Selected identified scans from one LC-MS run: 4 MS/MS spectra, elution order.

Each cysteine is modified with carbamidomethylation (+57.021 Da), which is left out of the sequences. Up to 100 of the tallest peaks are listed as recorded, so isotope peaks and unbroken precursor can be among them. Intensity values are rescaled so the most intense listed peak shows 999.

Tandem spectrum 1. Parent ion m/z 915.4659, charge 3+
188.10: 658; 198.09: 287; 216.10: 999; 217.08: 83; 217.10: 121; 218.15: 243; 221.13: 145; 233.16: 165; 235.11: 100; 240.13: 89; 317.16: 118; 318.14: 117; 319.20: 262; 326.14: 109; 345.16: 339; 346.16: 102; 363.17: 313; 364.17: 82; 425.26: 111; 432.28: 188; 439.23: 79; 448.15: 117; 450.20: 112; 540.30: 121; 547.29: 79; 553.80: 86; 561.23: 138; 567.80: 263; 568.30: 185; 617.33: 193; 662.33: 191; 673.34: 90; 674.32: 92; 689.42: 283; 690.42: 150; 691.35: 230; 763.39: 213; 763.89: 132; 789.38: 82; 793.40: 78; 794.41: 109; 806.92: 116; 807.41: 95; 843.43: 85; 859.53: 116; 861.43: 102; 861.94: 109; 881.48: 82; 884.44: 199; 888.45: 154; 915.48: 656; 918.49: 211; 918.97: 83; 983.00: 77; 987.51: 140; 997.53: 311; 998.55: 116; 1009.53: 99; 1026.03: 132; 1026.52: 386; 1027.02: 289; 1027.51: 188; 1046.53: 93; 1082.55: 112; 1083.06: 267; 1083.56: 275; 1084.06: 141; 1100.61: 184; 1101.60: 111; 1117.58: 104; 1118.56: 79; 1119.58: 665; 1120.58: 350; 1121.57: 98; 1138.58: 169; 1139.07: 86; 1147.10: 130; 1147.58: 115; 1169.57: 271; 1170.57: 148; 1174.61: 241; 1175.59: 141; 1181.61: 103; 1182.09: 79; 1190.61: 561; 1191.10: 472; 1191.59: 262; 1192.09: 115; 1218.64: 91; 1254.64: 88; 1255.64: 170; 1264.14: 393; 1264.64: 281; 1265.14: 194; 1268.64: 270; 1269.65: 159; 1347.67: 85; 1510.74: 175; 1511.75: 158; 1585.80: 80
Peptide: LGLRDDVDLHVYEVPVEYQTVQR as its M+1 isotope
Chance of being right: 90%
Elemental formula: C122H191N33O39
Bonds covered: 8 of 22
Residues the ladder does not order: L1-D8, P15-E17, Y18-R23
Explained peaks: {"794.41": "y6", "1119.58": "y9", "1218.64": "y10", "1347.67": "y11", "1510.74": "y12", "884.44": "b8", "997.53": "b9", "567.80": "b10^2+", "617.33": "b11^2+", "763.39": "b13^2+", "568.30": "b10^2+ M+1", "763.89": "b13^2+ M+1", "1120.58": "y9 M+1", "1511.75": "y12 M+1"}

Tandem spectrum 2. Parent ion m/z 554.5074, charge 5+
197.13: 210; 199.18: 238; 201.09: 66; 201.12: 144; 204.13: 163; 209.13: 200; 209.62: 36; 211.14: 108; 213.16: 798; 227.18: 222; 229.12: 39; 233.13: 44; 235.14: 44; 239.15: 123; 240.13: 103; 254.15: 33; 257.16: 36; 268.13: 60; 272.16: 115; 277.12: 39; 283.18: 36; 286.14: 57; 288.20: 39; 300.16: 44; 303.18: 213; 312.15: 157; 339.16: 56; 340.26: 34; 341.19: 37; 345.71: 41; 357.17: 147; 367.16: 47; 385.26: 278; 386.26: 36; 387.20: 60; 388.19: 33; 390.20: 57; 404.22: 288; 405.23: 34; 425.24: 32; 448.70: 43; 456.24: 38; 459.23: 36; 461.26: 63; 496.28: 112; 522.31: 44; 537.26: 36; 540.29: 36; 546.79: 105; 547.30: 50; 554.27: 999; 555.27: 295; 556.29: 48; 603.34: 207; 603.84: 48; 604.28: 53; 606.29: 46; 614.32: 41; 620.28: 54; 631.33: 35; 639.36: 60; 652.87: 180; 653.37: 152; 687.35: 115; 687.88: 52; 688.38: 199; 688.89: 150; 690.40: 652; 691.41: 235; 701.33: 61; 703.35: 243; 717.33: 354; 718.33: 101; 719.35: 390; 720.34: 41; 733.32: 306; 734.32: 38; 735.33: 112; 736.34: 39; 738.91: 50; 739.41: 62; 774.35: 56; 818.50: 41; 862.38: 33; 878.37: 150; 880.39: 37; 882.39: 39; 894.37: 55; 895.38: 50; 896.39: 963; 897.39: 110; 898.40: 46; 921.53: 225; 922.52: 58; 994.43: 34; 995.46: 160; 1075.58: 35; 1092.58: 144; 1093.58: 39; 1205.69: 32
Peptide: PVDLAKWDGPLSLAEVEQKPAHPLR as its M+2 isotope
Chance of being right: 99%
Elemental formula: C126H200N34O36
Bonds covered: 13 of 24
Residues the ladder does not order: P1-V2, K6-D8, G9-P10, L11-L13, A14-V16, E17-Q18, P20-A21, L24-R25
Explained peaks: {"288.20": "y2", "385.26": "y3", "522.31": "y4", "690.40": "y6", "345.71": "y6^2+", "818.50": "y7", "1075.58": "y9", "687.88": "y12^2+", "921.53": "y17^2+", "197.13": "b2", "312.15": "b3", "425.24": "b4", "496.28": "b5", "540.29": "b10^2+", "631.33": "b12-H2O^2+", "386.26": "y3 M+1", "688.38": "y12^2+ M+1", "688.89": "y12^2+ M+2", "691.41": "y6 M+1"}

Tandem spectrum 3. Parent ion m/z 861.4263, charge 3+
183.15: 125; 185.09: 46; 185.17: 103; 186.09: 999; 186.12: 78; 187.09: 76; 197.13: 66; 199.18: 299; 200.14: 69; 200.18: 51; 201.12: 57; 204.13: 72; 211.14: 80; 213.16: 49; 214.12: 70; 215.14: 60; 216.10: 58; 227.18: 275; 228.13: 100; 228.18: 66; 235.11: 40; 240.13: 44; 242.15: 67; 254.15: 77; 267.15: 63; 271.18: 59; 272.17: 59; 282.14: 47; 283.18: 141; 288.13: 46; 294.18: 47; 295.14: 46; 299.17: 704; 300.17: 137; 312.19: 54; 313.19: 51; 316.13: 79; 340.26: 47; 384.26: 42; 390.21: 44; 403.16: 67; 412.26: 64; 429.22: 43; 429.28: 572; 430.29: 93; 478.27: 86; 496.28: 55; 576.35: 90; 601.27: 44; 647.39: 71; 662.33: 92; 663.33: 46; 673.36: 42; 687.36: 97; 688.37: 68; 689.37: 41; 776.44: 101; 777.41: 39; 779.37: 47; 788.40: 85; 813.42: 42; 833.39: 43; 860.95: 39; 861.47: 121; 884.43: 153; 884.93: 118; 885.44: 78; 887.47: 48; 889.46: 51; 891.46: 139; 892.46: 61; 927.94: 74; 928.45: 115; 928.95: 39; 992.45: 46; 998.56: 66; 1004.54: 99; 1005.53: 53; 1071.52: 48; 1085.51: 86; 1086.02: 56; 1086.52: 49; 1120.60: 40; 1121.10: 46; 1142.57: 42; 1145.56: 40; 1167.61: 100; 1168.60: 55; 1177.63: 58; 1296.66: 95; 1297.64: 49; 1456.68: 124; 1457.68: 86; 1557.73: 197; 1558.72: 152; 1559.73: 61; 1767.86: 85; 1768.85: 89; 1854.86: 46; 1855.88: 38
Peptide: GQLIWESPITCEYLDEAFPGKK as its M+1 isotope
Chance of being right: 98%
Elemental formula: C118H177N27O36S
Bonds covered: 15 of 21
Protein's organism: Taeniopygia guttata
Residues the ladder does not order: G1-Q2, W5-E6, P8-I9, P19-K22
Explained peaks: {"429.28": "y4", "576.35": "y5", "647.39": "y6", "776.44": "y7", "891.46": "y8", "1004.54": "y9", "1167.61": "y10", "1296.66": "y11", "1456.68": "y12", "1557.73": "y13", "779.37": "y13^2+", "1767.86": "y15", "884.43": "y15^2+", "927.94": "y16^2+", "1085.51": "y18^2+", "186.09": "b2", "299.17": "b3", "412.26": "b4", "282.14": "b3-NH3", "271.18": "a3", "384.26": "a4", "183.15": "PI-CO internal", "185.09": "SP internal", "186.12": "GK internal", "197.13": "IT-H2O internal", "199.18": "LI-CO internal", "211.14": "PI internal", "215.14": "IT internal", "227.18": "LI internal", "242.15": "QL internal", "283.18": "PGK internal", "288.13": "WE-CO internal", "294.18": "PIT-H2O internal", "312.19": "PIT internal", "316.13": "WE internal", "403.16": "WES internal", "429.22": "IWE internal", "601.27": "PITCE internal", "187.09": "b2 M+1", "200.18": "LI-CO internal M+1", "228.18": "LI internal M+1", "300.17": "b3 M+1", "430.29": "y4 M+1", "884.93": "y15^2+ M+1", "885.44": "y15^2+ M+2", "892.46": "y8 M+1", "928.45": "y16^2+ M+1", "928.95": "y16^2+ M+2", "1086.02": "y18^2+ M+1", "1086.52": "y18^2+ M+2", "1457.68": "y12 M+1", "1558.72": "y13 M+1", "1559.73": "y13 M+2"}

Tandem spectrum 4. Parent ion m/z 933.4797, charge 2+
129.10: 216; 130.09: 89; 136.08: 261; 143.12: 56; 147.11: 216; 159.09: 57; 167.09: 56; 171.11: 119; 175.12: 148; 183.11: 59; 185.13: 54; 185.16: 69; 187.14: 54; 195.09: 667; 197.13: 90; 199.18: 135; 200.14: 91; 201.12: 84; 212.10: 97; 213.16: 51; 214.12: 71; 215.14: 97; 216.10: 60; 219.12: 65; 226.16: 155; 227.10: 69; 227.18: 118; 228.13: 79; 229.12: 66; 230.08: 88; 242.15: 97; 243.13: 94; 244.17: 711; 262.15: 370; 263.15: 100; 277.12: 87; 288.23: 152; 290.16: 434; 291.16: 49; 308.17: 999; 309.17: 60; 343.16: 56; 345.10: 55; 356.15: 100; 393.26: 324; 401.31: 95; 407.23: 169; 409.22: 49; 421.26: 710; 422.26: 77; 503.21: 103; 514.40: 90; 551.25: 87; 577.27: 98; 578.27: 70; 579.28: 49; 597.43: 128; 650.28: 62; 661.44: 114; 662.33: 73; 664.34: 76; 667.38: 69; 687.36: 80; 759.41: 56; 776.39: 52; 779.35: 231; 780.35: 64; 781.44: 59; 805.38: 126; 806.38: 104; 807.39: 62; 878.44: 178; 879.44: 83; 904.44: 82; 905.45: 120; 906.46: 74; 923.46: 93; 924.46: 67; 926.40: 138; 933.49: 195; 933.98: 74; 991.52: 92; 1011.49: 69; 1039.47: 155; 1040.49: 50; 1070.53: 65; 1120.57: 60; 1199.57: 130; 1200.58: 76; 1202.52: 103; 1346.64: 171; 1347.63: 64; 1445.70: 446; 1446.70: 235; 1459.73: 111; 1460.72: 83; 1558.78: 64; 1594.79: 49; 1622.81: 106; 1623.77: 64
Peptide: HGLIPEEFFQ[Deamidated]FLYPK
Chance of being right: 99%
Elemental formula: C93H128N18O23
Bonds covered: 11 of 14
Residues the ladder does not order: H1-G2, P5-E7
Explained peaks: {"147.11": "y1", "244.17": "y2", "407.23": "y3", "667.38": "y5", "1445.70": "y11", "1558.78": "y12", "195.09": "b2", "308.17": "b3", "421.26": "b4", "776.39": "b7", "923.46": "b8", "1070.53": "b9", "1199.57": "b10", "1346.64": "b11", "1459.73": "b12", "129.10": "y1-H2O", "130.09": "y1-NH3", "226.16": "y2-H2O", "290.16": "b3-H2O", "905.45": "b8-H2O", "167.09": "a2", "393.26": "a4", "143.12": "GL-CO internal", "171.11": "GL internal", "199.18": "LI-CO internal", "227.10": "PE internal", "227.18": "LI internal", "277.12": "EF internal", "356.15": "PEE internal", "503.21": "PEEF internal", "650.28": "PEEFF internal", "136.08": "Y immonium", "291.16": "b3-H2O M+1", "309.17": "b3 M+1", "422.26": "b4 M+1", "924.46": "b8 M+1", "1200.58": "b10 M+1", "1446.70": "y11 M+1", "1460.72": "b12 M+1"}

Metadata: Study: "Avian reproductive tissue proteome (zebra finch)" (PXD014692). This sample is of Taeniopygia guttata origin. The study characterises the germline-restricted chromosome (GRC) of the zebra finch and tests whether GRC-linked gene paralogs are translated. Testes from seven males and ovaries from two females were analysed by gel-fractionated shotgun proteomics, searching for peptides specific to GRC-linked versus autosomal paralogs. Proteins were subjected to digestion with trypsin. Which instrument and fragmentation? Q Exactive and HCD.